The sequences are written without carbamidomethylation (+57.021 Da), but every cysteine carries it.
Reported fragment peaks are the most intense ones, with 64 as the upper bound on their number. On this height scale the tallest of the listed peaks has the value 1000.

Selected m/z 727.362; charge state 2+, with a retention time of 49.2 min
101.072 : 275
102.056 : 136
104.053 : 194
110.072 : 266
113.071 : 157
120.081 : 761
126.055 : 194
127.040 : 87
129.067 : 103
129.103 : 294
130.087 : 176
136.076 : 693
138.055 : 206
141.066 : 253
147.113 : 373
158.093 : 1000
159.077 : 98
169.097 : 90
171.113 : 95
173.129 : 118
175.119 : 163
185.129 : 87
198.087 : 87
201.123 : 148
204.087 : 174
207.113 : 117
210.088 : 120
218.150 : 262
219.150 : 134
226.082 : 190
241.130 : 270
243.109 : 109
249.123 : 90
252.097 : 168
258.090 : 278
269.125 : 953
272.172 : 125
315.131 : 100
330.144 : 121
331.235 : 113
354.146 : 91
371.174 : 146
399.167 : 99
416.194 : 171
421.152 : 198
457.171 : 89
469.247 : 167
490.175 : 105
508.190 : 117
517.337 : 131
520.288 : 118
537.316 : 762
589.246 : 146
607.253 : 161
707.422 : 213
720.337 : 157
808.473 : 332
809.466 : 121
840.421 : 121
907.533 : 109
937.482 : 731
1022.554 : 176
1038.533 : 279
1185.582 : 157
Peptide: [Delta:H(2)C(2)]-NQFTPCYSVLAK
Confidence: favoured
Close rivals: -
Peak labels: y1 (147.11) | y2 (218.15) | y3 (331.24) | y5 (517.34) | y7 (840.42) | y8 (937.48) | y8²⁺ (469.25) | y9 (1038.53) | b1 (141.07) | b2 (269.13) | b3 (416.19) | y1-H2O (129.10) | y1-NH3 (130.09) | y2-NH3 (201.12) | b2-NH3 (252.10) | b3-NH3 (399.17) | a1 (113.07) | a2 (241.13) | internal LA (185.13) | internal FT (249.12) | internal PC (258.09) | internal PCY (421.15) | internal PCYS (508.19) | internal PCYSV (607.25) | internal PCYSVL (720.34) | imm. Q (101.07) | imm. F (120.08) | imm. Y (136.08)

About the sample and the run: Proteins were digested with trypsin. The fragments were produced by HCD.